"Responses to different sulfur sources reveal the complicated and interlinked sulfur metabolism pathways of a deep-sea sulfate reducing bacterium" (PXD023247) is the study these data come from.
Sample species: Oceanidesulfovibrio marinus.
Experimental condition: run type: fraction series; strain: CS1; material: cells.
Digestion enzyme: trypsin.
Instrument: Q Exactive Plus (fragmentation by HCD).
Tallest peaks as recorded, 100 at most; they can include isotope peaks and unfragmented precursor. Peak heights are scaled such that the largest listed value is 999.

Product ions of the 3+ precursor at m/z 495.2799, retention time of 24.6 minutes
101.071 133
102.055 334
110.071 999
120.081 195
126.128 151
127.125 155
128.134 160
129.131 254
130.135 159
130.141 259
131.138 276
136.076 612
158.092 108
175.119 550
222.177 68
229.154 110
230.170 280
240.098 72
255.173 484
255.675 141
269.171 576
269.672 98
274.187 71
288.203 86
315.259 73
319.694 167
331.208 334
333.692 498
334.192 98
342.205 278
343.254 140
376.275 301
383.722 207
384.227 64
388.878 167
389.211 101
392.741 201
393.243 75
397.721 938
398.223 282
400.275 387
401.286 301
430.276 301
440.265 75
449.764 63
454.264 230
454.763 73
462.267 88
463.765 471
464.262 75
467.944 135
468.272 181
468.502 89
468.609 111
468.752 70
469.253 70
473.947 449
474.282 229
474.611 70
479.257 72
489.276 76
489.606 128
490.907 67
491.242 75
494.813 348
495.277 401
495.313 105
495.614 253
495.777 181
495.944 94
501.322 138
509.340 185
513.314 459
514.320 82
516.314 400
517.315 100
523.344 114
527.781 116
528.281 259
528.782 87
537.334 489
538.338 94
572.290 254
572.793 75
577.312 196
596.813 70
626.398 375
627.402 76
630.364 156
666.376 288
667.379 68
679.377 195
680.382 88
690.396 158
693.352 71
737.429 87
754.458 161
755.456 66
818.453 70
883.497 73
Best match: [TMT6plex]-LGHEQLM[Oxidation]VGVR
Confidence in the match: 0.99
Close rivals: none close
Mods: a TMT 6/10/11-plex tag on the N-terminus and oxidation on M7
Calculated monoisotopic mass: 1482.8180 Da
Intensity explained: 61%
Observed mass: 1482.818 Da
Assigned peaks: imm. Q at 101.071, imm. E at 102.055, imm. H at 110.071, reporter ion at 126.128, reporter ion at 127.125, reporter ion at 128.134, reporter ion at 129.131, reporter ion at 130.135, reporter ion at 130.141, reporter ion at 131.138, y1-NH3 at 158.092, y1 at 175.119, intact tag at 230.170, b3(2+) at 269.171, b3(2+)+i at 269.672, y2 at 274.187, a1 at 315.259, y3 at 331.208, b4(2+) at 333.692, b4(2+)+i at 334.192, b1 at 343.254, b5(2+) at 397.721, b5(2+)+i at 398.223, b2 at 400.275, y4 at 430.276, b6(2+) at 454.264, b6(2+)+i at 454.763, prec-CH4SO(3+) at 473.947, prec-CH4SO(3+)+i at 474.282, prec-H2O(3+) at 489.276, prec-NH3(3+) at 489.606, prec(3+) at 495.277, prec(3+)+i at 495.614, prec(3+)+2i at 495.944, a3 at 509.340, y5-CH4SO at 513.314, y5-CH4SO+i at 514.320, b7(2+) at 527.781, b3 at 537.334, b3+i at 538.338, y5 at 577.312, y6-CH4SO at 626.398, y6-CH4SO+i at 627.402, b4 at 666.376, b4+i at 667.379, y6 at 690.396, y7-CH4SO at 754.458, y7-CH4SO+i at 755.456, y7 at 818.453, y8-CH4SO at 883.497